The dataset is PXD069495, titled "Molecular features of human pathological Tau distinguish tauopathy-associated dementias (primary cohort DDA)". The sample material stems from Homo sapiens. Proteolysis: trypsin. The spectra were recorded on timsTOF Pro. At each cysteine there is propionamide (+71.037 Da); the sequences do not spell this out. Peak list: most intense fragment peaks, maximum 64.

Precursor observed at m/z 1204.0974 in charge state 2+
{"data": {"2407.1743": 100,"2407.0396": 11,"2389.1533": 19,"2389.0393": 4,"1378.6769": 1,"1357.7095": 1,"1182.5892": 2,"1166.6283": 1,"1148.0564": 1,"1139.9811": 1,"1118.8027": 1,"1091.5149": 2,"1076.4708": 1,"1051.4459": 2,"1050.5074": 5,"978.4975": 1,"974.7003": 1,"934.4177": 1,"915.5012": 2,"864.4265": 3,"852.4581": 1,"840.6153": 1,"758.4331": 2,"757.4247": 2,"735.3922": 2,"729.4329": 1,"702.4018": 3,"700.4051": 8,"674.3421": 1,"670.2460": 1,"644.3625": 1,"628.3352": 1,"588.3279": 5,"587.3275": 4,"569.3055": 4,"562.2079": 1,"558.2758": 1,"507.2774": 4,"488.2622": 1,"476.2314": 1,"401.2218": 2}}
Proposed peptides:
1. LLCSVIGGTDQAQWEDITGTTK - 90%
Formula: C103H167N27O37S
Theoretical neutral mass: 2406.1737 Da
Explained intensity: 65%
Bonds covered: 10 of 21
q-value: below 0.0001
Protein match: Ankyrin-1 (ANK1, P16157)
Position in protein: 1172-1193
Species: Homo sapiens
Measured neutral mass: 2406.180 Da
Explained peaks: 401.2218 b3; 488.2622 b4; 507.2774 y5; 569.3055 b5-H2O; 587.3275 b5; 700.4051 b6; 729.4329 a7; 735.3922 y7; 757.4247 b7; 864.4265 y8; 915.5012 b9; 1050.5074 y9; 2407.1743 precursor